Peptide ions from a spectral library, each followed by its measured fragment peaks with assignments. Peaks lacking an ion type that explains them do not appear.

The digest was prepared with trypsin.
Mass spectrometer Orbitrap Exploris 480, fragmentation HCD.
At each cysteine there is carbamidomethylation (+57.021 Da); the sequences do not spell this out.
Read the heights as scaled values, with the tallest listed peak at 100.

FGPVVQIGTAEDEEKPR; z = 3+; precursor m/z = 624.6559
* 102.0549 -> 15 <imm(E)>,
* 120.0806 -> 92 <imm(F)>,
* 127.0867 -> 10 <int. GP-CO>,
* 155.0813 -> 25 <int. GP>,
* 169.1333 -> 88 <int. PV-CO>,
* 177.1019 -> 15 <a2+>,
* 197.1281 -> 47 <int. PV>,
* 205.0967 -> 21 <b2+>,
* 226.1546 -> 10 <int. KP>,
* 228.1338 -> 46 <int. VQ>,
* 254.1497 -> 26 <int. GPV>,
* 272.1716 -> 30 <y2+>,
* 296.1959 -> 16 <int. PVV>,
* 302.1494 -> 17 <b3+>,
* 353.2184 -> 11 <int. GPVV>,
* 373.2220 -> 26 <a4+>,
* 400.2680 -> 16 <y3+>,
* 401.2148 -> 14 <b4+>,
* 424.2541 -> 17 <int. PVVQ>,
* 472.2934 -> 12 <a5+>,
* 487.2324 -> 15 <y8++>,
* 500.2825 -> 11 <b5+>,
* 529.3121 -> 11 <y4+>,
* 537.7552 -> 9 <y9++>,
* 556.6234 -> 89 <y15+++>,
* 556.9583 -> 100 <y15+++ iso1>,
* 566.2676 -> 58 <y10++>,
* 613.8008 -> 10 <y11-H2O++>,
* 622.8087 -> 62 <y11++>,
* 658.3503 -> 16 <y5+>,
* 677.8328 -> 37 <y12-H2O++>,
* 678.3275 -> 68 <y12-NH3++>,
* 686.8376 -> 41 <y12++>,
* 736.3712 -> 94 <y13++>,
* 773.3791 -> 26 <y6+>,
* 785.9058 -> 20 <y14++>,
* 834.4336 -> 18 <y15++>,
* 862.9402 -> 30 <y16++>,
* 902.4188 -> 30 <y7+>,
* 973.4568 -> 27 <y8+>,
* 1074.5061 -> 13 <y9+>,
* 1131.5243 -> 71 <y10+>,
* 1244.6078 -> 32 <y11+>
Estimated probability: 0.99

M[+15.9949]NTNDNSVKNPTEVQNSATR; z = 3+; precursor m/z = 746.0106
* 175.1188 -> 15 <y1+>,
* 198.0871 -> 14 <b2-CH4SO+>,
* 245.0585 -> 17 <b2-NH3+>,
* 262.0850 -> 62 <b2+>,
* 363.1328 -> 17 <b3+>,
* 434.2347 -> 16 <y4+>,
* 548.2773 -> 46 <y5+>,
* 551.7774 -> 52 <y10++>,
* 559.2341 -> 12 <b10-NH3++>,
* 608.7979 -> 14 <y11++>,
* 659.3115 -> 12 <y6-NH3+>,
* 672.8475 -> 28 <y12++>,
* 676.3370 -> 72 <y6+>,
* 713.8679 -> 44 <y13-NH3++>,
* 714.3743 -> 72 <y13-NH3++ iso1>,
* 724.6781 -> 16 <precursor-CH4SO+++>,
* 740.0099 -> 18 <precursor-H2O+++>,
* 740.3442 -> 35 <precursor-NH3+++>,
* 775.4075 -> 64 <y7+>,
* 822.9159 -> 13 <y15++>,
* 823.4189 -> 14 <y15++ iso1>,
* 880.4357 -> 18 <y16++>,
* 892.3482 -> 10 <b8+>,
* 904.4466 -> 66 <y8+>,
* 937.4522 -> 44 <y17++>,
* 978.9694 -> 15 <y18-H2O++>,
* 979.4649 -> 27 <y18-NH3++>,
* 987.9767 -> 38 <y18++>,
* 988.4753 -> 55 <y9-NH3+>,
* 1005.4918 -> 30 <y9+>,
* 1045.0007 -> 16 <y19++>,
* 1102.5470 -> 100 <y10+>,
* 1134.4742 -> 15 <b10+>,
* 1216.5870 -> 44 <y11+>,
* 1344.6882 -> 13 <y12+>
Estimated probability: 0.99

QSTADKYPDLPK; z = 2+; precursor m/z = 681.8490
* 101.0707 -> 7 <a1+>,
* 129.1020 -> 22 <y1-H2O+>,
* 130.0861 -> 3 <y1-NH3+>,
* 136.0754 -> 3 <imm(Y)>,
* 147.1125 -> 13 <y1+>,
* 188.1025 -> 5 <a2+>,
* 198.0866 -> 5 <b2-H2O+>,
* 199.0708 -> 3 <b2-NH3+>,
* 216.0973 -> 10 <b2+>,
* 226.1543 -> 13 <y2-H2O+>,
* 244.1303 -> 4 <int. DK>,
* 244.1647 -> 82 <y2+>,
* 299.1345 -> 4 <b3-H2O+>,
* 317.1449 -> 3 <b3+>,
* 357.2490 -> 21 <y3+>,
* 370.1718 -> 3 <b4-H2O+>,
* 371.1553 -> 3 <b4-NH3+>,
* 485.1977 -> 7 <b5-H2O+>,
* 486.1827 -> 3 <b5-NH3+>,
* 489.2329 -> 3 <int. YPDL>,
* 503.2072 -> 3 <b5+>,
* 523.7779 -> 3 <y9++>,
* 565.2949 -> 3 <y10-H2O++>,
* 569.3290 -> 23 <y5+>,
* 574.3020 -> 9 <y10++>,
* 613.2941 -> 3 <b6-H2O+>,
* 672.8425 -> 61 <precursor-H2O++>,
* 673.3369 -> 100 <precursor-NH3++>,
* 732.3868 -> 19 <y6+>,
* 776.3589 -> 3 <b7-H2O+>,
* 777.3405 -> 12 <b7-NH3+>,
* 794.3655 -> 5 <b7+>,
* 860.4917 -> 13 <y7+>,
* 975.5133 -> 12 <y8+>,
* 988.4363 -> 6 <b9-H2O+>,
* 989.4235 -> 12 <b9-NH3+>,
* 1006.4420 -> 6 <b9+>,
* 1046.5505 -> 10 <y9+>,
* 1101.5182 -> 11 <b10-H2O+>,
* 1102.5093 -> 15 <b10-NH3+>,
* 1119.5317 -> 11 <b10+>,
* 1147.5985 -> 13 <y10+>
Estimated probability: 0.99

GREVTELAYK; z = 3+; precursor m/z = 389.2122
* 101.1072 -> 2 <imm(K)>,
* 102.0548 -> 8 <imm(E)>,
* 129.1021 -> 51 <y1-H2O+>,
* 130.0861 -> 24 <y1-NH3+>,
* 136.0755 -> 14 <imm(Y)>,
* 147.1126 -> 100 <y1+>,
* 310.1770 -> 3 <y2+>,
* 343.1693 -> 2 <b3+>,
* 381.2133 -> 3 <y3+>,
* 414.2480 -> 2 <a4+>,
* 442.2419 -> 2 <b4+>,
* 494.2977 -> 2 <y4+>,
* 525.2838 -> 2 <b5-H2O+>,
* 623.3336 -> 2 <y5+>,
* 672.3334 -> 2 <b6+>
Estimated probability: 0.99